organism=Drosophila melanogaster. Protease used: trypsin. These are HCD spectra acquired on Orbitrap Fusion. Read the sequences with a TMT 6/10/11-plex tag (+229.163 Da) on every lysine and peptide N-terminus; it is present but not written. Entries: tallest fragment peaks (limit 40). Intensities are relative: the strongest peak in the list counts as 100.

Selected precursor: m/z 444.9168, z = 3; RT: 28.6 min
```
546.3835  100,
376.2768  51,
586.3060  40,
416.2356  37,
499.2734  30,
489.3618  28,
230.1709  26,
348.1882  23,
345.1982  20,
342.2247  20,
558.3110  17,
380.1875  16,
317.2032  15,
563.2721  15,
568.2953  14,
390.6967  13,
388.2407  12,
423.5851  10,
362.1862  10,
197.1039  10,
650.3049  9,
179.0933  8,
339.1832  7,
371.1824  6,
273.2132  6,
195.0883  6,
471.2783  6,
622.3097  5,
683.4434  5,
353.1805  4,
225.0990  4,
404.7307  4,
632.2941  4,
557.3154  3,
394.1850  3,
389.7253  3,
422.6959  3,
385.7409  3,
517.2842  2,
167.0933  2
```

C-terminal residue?
Lysine, K.

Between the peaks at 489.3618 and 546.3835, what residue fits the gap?
The gap is 57.0217, which matches glycine (G), residue mass 57.0215.

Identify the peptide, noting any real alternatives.
DAM(+15.99)SHGLK
Reliability: 0.99

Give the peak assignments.
167.0933: internal-HG-CO, 195.0883: internal-HG, 197.1039: internal-SH-CO, 225.0990: internal-SH, 230.1709: cleaved tag, 317.2032: a1, 342.2247: y4++, 345.1982: b1, 376.2768: y1, 385.7409: y5++, 388.2407: a2, 394.1850: b5++, 416.2356: b2, 422.6959: b6++, 423.5851: prec-CH4SO+++, 489.3618: y2, 499.2734: b3-CH4SO, 546.3835: y3, 563.2721: b3, 586.3060: b4-CH4SO, 622.3097: a4, 632.2941: b4-H2O, 650.3049: b4, 683.4434: y4